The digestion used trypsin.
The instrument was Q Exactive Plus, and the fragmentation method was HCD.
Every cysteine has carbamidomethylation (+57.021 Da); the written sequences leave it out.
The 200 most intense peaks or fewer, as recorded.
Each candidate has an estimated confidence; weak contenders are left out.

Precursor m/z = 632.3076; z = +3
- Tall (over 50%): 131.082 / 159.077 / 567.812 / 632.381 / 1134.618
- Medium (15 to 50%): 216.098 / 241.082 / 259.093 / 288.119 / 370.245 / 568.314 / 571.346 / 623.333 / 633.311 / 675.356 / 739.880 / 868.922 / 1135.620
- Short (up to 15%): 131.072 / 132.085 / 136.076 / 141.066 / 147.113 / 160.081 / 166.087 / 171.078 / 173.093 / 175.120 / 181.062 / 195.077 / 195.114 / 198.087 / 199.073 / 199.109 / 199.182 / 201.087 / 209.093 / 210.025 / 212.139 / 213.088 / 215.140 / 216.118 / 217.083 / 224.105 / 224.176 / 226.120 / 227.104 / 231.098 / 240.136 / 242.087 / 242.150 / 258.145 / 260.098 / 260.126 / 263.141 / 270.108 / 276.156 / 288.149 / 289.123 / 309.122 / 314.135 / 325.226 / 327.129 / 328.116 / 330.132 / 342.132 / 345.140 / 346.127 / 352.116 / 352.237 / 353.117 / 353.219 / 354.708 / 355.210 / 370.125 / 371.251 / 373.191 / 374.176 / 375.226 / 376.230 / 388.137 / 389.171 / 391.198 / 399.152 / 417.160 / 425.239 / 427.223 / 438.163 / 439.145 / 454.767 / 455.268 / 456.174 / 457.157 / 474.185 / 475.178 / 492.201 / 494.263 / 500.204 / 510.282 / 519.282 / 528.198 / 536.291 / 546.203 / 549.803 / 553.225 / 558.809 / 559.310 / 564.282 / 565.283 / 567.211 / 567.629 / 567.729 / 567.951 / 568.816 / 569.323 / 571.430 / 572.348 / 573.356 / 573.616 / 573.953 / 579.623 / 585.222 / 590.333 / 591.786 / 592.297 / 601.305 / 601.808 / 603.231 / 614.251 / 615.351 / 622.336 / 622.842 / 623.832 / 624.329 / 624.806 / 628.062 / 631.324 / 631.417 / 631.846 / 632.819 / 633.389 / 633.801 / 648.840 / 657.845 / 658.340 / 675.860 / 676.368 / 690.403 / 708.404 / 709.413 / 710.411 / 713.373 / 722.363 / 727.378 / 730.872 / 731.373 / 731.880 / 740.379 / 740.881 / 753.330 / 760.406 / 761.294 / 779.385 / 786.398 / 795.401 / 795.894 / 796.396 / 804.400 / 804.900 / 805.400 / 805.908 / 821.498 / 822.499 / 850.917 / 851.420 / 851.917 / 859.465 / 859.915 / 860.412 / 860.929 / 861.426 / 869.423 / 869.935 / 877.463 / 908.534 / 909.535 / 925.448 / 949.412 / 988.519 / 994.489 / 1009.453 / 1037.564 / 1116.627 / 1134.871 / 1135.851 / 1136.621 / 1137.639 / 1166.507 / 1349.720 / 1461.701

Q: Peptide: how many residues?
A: Its length is 17 residues.

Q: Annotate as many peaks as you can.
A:
y1: 147.113
y2: 276.156
y3: 375.226
y5: 571.346
y6: 708.404
y6++: 354.708
y7: 821.498
y8++: 454.767
y9: 1037.564
y9++: 519.282
y10: 1134.618
y10++: 567.812
y12: 1349.720
y12++: 675.356
y13++: 739.880
y14++: 804.400
y15++: 868.922
b2: 159.077
b3: 288.119
b4: 417.160
b5: 546.203
b7: 761.294
y2-H2O: 258.145
y9-H2O++: 510.282
y10-H2O++: 558.809
y11-H2O++: 622.842
y11-NH3++: 623.333
y13-H2O++: 730.872
y14-H2O++: 795.401
y15-H2O++: 859.915
b2-H2O: 141.066
b3-H2O: 270.108
b4-H2O: 399.152
b5-H2O: 528.198
a2: 131.082
a3: 260.126
int AE-CO: 173.093
int SQ-H2O: 198.087
int ES-H2O: 199.073
int PE-CO: 199.109
int AE: 201.087
int PE-H2O: 209.093
int SQ: 216.098
int ES: 217.083
int QP: 226.120
int PE: 227.104
int EE-CO: 231.098
int EE-H2O: 241.082
int EE: 259.093
int PES: 314.135
int ESQ-H2O: 327.129
int EES-H2O: 328.116
int AEE: 330.132
int ESQ: 345.140
int EES: 346.127
int EEE-H2O: 370.125
int EEE: 388.137
int PVVE: 425.239
int EESQ: 474.185
int PESLH: 564.282
a2 iso1: 132.085
b2 iso1: 160.081
int EE-H2O iso1: 242.087
int EE iso1: 260.098
b3 iso1: 289.123
y6++ iso1: 355.210
y3 iso1: 376.230
y8++ iso1: 455.268
y10-H2O++ iso1: 559.310
int PESLH iso1: 565.283
y10++ iso1: 568.314
y10++ iso2: 568.816
y10++ iso3: 569.323
y5 iso1: 572.348
y5 iso2: 573.356
y11-NH3++ iso1: 623.832
y11-NH3++ iso2: 624.329
y12++ iso1: 675.860
y6 iso1: 709.413
y6 iso2: 710.411
y13-H2O++ iso1: 731.373
y13-H2O++ iso2: 731.880
y13++ iso1: 740.379
y13++ iso2: 740.881
y14++ iso1: 804.900
y14++ iso2: 805.400
y14++ iso3: 805.908
y7 iso1: 822.499
y15-H2O++ iso1: 860.412
y15++ iso1: 869.423
y10 iso1: 1135.620
y10 iso2: 1136.621

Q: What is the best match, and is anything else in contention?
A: SAEEESQPESLHPVVEK
Estimated confidence: 0.99

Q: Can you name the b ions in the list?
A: b2, b3, b4, b5 and b7.

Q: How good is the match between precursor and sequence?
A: We calculate m/z 632.3058, so the error is +2.8 ppm.